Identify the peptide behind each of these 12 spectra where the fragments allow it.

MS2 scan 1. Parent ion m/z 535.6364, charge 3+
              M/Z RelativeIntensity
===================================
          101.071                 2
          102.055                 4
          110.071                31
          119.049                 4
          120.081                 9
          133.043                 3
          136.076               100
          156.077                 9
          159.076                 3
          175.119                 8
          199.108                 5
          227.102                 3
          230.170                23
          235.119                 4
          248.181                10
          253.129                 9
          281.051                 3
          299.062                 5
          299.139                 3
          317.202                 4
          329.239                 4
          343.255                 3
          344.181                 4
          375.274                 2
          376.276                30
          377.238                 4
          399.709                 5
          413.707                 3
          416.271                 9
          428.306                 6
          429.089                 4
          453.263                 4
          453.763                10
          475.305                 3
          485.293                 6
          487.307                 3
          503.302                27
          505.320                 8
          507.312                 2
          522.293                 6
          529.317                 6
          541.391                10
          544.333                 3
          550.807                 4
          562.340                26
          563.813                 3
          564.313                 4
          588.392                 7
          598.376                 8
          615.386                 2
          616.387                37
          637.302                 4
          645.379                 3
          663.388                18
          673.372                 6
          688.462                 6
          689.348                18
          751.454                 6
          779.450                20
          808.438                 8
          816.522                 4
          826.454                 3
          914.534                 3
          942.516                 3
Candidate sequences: {"[+229.1629]-SVSLYYTGEK[+229.1629]": "99%"}
Fragment matches: 102.055 = E immonium, 136.076 = Y immonium, 159.076 = internal-TG, 230.170 = whole tag, 317.202 = b_1, 376.276 = y_1, 416.271 = b_2, 475.305 = a_3, 485.293 = b_3-H2O, 487.307 = y_2-H2O, 503.302 = b_3, 505.320 = y_2, 544.333 = y_3-H2O, 562.340 = y_3, 588.392 = a_4, 598.376 = b_4-H2O, 616.387 = b_4, 645.379 = y_4-H2O, 663.388 = y_4, 751.454 = a_5, 779.450 = b_5, 808.438 = y_5-H2O, 826.454 = y_5, 942.516 = b_6

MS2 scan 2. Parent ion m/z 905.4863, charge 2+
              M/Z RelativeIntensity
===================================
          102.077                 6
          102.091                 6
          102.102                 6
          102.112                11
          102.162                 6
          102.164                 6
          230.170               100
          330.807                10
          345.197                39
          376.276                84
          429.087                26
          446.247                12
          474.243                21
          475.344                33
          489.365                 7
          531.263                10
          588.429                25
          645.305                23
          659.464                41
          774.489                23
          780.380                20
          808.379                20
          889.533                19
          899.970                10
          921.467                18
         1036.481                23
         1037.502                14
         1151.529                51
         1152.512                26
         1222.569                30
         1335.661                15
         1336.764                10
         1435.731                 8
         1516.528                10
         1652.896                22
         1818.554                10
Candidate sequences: {"[+229.1629]-DEGNYLDDALVK[+229.1629]": "99%"}
Fragment matches: 230.170 = whole tag, 345.197 = b_1, 376.276 = y_1, 446.247 = a_2, 474.243 = b_2, 475.344 = y_2, 531.263 = b_3, 588.429 = y_3, 645.305 = b_4, 659.464 = y_4, 774.489 = y_5, 808.379 = b_5, 889.533 = y_6, 921.467 = b_6, 1036.481 = b_7

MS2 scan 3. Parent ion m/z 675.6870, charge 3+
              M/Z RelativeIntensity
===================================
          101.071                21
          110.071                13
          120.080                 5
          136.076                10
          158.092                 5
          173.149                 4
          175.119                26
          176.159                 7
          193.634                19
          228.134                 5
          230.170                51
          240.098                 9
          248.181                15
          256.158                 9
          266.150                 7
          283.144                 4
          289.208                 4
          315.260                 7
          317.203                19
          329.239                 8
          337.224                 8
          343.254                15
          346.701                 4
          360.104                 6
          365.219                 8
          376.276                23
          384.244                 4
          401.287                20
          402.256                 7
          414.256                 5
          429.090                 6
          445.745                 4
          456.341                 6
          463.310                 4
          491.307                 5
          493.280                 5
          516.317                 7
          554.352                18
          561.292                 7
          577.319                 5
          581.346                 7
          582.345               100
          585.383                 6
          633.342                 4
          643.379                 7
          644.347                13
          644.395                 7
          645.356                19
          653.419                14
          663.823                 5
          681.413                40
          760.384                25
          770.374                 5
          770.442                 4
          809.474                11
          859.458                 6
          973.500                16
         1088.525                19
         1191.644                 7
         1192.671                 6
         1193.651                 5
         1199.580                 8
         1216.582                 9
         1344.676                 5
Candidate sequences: {"[+229.1629]-SPPAVQQDNVDEDLIR": "99%"}
Fragment matches: 101.071 = Q immonium, 158.092 = y_1-NH3, 175.119 = y_1, 228.134 = internal-VQ, 230.170 = whole tag, 266.150 = internal-PPA, 289.208 = a_1, 317.203 = b_1, 360.104 = internal-DED, 365.219 = internal-PPAV, 401.287 = y_3, 414.256 = b_2, 493.280 = internal-PPAVQ, 516.317 = y_4, 554.352 = a_4, 582.345 = b_4, 645.356 = y_5, 653.419 = a_5, 663.823 = y_11-H2O²⁺, 681.413 = b_5, 760.384 = y_6, 809.474 = b_6, 859.458 = y_7, 973.500 = y_8, 1088.525 = y_9, 1216.582 = y_10

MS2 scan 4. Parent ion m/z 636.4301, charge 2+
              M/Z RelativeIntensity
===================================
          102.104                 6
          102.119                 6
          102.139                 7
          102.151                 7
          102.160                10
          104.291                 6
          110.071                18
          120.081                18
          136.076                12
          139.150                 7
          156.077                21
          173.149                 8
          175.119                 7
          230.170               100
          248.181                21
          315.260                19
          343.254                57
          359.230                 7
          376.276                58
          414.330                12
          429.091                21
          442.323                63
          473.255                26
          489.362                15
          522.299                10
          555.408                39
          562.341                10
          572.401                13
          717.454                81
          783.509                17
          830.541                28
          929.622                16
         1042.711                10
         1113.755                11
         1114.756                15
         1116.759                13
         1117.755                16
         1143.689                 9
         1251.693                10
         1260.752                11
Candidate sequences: {"[+229.1629]-LVLPMIK[+229.1629]": "98%"}
Fragment matches: 230.170 = whole tag, 315.260 = a_1, 343.254 = b_1, 359.230 = y_4²⁺, 376.276 = y_1, 414.330 = a_2, 442.323 = b_2, 489.362 = y_2, 555.408 = b_3, 717.454 = y_4, 783.509 = b_5, 830.541 = y_5

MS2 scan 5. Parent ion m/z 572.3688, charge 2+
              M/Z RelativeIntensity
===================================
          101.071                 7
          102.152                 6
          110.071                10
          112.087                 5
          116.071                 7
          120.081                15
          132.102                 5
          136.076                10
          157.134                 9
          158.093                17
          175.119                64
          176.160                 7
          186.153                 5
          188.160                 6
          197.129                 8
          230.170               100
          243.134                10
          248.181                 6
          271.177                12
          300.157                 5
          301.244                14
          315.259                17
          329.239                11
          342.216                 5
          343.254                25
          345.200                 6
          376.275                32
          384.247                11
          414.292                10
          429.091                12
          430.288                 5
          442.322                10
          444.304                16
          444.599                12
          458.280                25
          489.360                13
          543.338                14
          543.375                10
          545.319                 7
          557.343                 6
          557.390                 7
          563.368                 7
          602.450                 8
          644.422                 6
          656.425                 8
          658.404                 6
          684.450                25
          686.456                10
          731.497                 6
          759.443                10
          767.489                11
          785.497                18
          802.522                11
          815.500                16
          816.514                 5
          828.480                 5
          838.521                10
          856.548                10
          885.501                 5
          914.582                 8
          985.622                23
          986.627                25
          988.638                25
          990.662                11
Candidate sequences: {"[+229.1629]-VEILTALR": "99%"}
Fragment matches: 112.087 = R-NH3 immonium, 158.093 = y_1-NH3, 175.119 = y_1, 230.170 = whole tag, 271.177 = y_2-NH3, 301.244 = a_1, 329.239 = b_1, 342.216 = y_3-NH3, 430.288 = a_2, 458.280 = b_2, 543.375 = a_3, 563.368 = parent-H2O²⁺, 684.450 = b_4, 686.456 = y_6, 767.489 = b_5-H2O, 785.497 = b_5, 815.500 = y_7, 838.521 = b_6-H2O

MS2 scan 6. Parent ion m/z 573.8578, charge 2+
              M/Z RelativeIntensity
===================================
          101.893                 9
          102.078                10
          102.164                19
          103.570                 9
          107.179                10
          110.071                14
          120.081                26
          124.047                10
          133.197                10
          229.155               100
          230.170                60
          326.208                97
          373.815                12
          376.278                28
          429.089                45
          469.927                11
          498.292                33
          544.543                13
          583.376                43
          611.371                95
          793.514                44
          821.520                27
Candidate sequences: {"[+229.1629]-GGPGLPLPPL": "90%"}
Fragment matches: 229.155 = y_2, 230.170 = whole tag, 326.208 = y_3, 498.292 = b_4, 583.376 = a_5, 611.371 = b_5

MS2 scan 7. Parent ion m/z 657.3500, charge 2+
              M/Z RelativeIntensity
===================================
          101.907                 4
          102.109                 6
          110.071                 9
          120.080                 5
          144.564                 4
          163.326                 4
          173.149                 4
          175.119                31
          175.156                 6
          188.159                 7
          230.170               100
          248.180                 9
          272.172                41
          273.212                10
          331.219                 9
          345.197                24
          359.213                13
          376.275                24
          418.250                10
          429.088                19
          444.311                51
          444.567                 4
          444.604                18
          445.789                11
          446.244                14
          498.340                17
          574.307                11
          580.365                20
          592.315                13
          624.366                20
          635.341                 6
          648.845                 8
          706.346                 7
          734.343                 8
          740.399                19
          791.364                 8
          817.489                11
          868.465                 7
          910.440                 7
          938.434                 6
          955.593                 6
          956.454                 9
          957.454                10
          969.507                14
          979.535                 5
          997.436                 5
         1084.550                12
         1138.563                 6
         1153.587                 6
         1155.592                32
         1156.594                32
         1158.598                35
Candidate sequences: {"[+229.1629]-DTQC[+57.0215]GFK[+229.1629]": "99%"}
Fragment matches: 120.080 = F immonium, 230.170 = whole tag, 345.197 = b_1, 376.275 = y_1, 418.250 = a_2, 446.244 = b_2, 574.307 = b_3, 580.365 = y_3, 648.845 = parent-NH3²⁺, 706.346 = a_4, 734.343 = b_4, 740.399 = y_4, 791.364 = b_5, 868.465 = y_5, 938.434 = b_6, 969.507 = y_6

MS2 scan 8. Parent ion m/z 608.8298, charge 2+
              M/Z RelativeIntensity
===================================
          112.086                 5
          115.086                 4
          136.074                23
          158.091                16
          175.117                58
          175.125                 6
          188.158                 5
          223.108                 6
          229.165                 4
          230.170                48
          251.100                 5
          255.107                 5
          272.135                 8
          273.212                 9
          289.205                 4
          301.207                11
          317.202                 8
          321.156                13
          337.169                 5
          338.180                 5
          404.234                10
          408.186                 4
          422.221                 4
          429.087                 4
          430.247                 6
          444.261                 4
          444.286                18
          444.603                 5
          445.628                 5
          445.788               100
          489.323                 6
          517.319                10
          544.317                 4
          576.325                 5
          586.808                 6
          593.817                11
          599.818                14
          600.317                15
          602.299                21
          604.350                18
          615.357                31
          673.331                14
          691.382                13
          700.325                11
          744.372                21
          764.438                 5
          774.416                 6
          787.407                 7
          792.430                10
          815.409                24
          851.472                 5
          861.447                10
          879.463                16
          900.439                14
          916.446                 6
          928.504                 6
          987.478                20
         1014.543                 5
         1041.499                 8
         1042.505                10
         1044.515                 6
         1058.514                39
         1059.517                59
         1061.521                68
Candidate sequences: {"[+229.1629]-AEGDAAALNR": "99%"}
Fragment matches: 112.086 = R-NH3 immonium, 158.091 = y_1-NH3, 175.117 = y_1, 230.170 = whole tag, 272.135 = y_2-NH3, 273.212 = a_1, 301.207 = b_1, 430.247 = b_2, 544.317 = y_5, 599.818 = parent-H2O²⁺, 600.317 = parent-NH3²⁺, 602.299 = b_4, 615.357 = y_6, 673.331 = b_5, 744.372 = b_6, 787.407 = y_8, 815.409 = b_7, 916.446 = y_9, 928.504 = b_8

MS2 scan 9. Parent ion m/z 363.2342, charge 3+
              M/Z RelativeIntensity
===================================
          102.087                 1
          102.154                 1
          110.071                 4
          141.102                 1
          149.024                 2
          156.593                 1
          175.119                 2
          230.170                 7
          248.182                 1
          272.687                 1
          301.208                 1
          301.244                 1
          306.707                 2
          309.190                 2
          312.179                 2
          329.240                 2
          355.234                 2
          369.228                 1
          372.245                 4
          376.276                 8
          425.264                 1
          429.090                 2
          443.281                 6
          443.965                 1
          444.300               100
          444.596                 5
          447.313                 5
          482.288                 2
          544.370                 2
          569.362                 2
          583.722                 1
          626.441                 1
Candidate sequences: {"[+229.1629]-AAATPAK[+229.1629]": "99%"}
Fragment matches: 230.170 = whole tag, 272.687 = y_3²⁺, 301.208 = b_1, 372.245 = b_2, 376.276 = y_1, 443.281 = b_3, 447.313 = y_2, 544.370 = y_3

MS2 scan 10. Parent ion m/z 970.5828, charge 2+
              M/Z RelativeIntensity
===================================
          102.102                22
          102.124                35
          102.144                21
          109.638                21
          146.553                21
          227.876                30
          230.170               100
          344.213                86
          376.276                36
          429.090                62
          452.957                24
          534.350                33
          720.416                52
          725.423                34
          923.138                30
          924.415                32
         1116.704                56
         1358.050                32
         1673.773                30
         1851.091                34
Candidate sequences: {"[+229.1629]-NPLGNVGLLIGEASK[+229.1629]": "90%"}
Fragment matches: 344.213 = b_1, 376.276 = y_1, 534.350 = y_3, 720.416 = y_5, 725.423 = b_5, 1116.704 = y_9

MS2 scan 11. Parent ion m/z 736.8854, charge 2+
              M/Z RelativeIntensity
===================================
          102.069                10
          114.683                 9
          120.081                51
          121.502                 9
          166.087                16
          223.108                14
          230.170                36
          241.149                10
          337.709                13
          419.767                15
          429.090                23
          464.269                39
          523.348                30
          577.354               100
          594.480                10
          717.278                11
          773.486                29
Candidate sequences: {"[+229.1629]-SFPAFNVSIDF": "60%"}
Fragment matches: 120.081 = F immonium, 166.087 = y_1, 230.170 = whole tag, 464.269 = b_2

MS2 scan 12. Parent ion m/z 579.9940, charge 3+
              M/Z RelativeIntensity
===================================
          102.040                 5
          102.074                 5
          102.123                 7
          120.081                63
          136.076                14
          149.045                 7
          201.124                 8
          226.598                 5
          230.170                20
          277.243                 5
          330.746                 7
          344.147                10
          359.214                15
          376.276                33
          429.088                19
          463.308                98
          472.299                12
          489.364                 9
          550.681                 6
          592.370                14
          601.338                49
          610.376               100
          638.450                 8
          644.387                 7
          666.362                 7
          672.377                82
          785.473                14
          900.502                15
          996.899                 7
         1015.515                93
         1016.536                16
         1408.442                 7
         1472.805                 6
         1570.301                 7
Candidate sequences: {"[+229.1629]-ELEALDDIFSK[+229.1629]": "99%"}
Fragment matches: 120.081 = F immonium, 230.170 = whole tag, 344.147 = internal-LDD, 359.214 = b_1, 376.276 = y_1, 463.308 = y_2, 472.299 = b_2, 592.370 = y_3-H2O, 601.338 = b_3, 610.376 = y_3, 672.377 = b_4, 1015.515 = b_7

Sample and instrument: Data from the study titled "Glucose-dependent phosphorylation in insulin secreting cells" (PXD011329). Source species: Rattus norvegicus. Protein digestion was performed with trypsin. Measured on LTQ Orbitrap Elite.